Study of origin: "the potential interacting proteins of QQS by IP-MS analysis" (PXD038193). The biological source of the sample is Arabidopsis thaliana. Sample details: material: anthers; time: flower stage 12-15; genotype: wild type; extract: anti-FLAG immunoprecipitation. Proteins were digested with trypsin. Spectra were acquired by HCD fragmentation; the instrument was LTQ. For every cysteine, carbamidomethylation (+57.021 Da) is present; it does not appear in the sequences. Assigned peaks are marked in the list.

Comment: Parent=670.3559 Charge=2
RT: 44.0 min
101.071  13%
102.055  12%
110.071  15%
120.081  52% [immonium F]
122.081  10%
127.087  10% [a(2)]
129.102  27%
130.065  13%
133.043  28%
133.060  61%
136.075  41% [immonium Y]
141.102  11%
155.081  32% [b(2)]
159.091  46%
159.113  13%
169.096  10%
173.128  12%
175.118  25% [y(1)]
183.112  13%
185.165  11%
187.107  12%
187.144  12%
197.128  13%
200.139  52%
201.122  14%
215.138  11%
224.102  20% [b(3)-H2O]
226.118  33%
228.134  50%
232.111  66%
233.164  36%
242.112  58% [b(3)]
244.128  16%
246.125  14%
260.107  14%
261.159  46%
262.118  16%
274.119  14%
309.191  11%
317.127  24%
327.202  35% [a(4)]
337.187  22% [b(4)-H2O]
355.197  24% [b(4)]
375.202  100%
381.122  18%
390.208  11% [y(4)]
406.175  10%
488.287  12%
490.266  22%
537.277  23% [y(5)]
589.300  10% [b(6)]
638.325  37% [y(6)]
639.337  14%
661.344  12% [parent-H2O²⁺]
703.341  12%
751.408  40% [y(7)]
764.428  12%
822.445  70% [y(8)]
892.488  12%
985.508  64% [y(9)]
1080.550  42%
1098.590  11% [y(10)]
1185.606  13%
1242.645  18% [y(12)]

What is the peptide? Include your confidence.
1) PGSLYALTFGASR | confident

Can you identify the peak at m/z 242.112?
The ion at m/z 242.112 is b(3), corresponding to the first 3 residues (PGS), charge 1+.

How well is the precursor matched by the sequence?
Using the theoretical m/z of 670.3539, one obtains an error of +3.0 ppm.

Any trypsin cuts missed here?
None present.